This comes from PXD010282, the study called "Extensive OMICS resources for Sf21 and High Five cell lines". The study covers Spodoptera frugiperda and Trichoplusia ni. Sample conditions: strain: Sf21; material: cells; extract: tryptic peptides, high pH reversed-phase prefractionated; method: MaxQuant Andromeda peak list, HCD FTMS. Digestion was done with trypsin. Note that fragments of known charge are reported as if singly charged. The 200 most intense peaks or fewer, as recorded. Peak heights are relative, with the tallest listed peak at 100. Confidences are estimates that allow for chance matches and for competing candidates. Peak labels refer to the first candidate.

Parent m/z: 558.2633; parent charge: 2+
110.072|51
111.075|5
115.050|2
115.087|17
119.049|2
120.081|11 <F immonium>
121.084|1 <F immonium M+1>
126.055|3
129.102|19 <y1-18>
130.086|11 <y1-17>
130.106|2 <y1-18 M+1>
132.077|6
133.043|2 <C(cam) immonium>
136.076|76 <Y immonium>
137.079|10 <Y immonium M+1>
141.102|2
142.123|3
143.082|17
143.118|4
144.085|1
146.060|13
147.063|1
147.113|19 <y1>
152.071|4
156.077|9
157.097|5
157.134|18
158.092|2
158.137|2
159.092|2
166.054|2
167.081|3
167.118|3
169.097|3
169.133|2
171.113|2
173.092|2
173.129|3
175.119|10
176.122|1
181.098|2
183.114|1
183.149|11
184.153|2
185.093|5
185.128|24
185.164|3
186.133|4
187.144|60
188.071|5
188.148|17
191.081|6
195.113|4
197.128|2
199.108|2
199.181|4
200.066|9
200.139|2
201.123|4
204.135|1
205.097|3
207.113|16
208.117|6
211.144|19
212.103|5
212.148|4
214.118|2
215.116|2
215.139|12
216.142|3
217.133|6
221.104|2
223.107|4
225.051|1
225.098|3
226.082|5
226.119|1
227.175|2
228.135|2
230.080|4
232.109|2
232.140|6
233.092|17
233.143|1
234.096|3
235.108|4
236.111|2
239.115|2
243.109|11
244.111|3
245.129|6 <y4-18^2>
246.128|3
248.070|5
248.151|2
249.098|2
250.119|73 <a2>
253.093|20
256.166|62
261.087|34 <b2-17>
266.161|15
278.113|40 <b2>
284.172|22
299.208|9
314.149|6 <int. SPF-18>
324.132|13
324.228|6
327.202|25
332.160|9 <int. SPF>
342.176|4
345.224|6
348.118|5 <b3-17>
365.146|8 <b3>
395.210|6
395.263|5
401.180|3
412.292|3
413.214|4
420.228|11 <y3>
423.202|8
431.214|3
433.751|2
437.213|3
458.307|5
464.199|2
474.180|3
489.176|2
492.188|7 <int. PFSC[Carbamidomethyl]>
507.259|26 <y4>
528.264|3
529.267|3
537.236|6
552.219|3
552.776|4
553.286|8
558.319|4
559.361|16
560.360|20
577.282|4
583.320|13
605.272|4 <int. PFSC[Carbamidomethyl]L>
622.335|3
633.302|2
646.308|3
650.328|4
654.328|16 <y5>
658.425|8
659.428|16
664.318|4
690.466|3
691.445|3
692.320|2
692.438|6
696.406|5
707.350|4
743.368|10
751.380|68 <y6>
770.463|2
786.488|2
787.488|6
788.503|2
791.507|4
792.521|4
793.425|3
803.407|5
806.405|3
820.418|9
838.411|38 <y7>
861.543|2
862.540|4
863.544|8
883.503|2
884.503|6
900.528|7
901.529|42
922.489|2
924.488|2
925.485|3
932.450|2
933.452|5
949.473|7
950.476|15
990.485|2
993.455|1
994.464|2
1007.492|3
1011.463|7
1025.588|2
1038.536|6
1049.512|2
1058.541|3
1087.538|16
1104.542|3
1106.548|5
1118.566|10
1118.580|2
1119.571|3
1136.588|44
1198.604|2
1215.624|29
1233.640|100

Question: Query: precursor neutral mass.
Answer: From (m/z − 1.00728) × 2 we get 1114.512 Da.

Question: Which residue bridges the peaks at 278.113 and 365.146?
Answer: Between the peaks lies a gap of 87.033, matching serine (S), for which the residue mass is 87.032.

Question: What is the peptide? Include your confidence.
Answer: NYSPFSC[Carbamidomethyl]LK (0.99)

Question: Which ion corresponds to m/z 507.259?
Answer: The identity of the m/z 507.259 peak is y4: the last 4 residues (SCLK), charge 1+.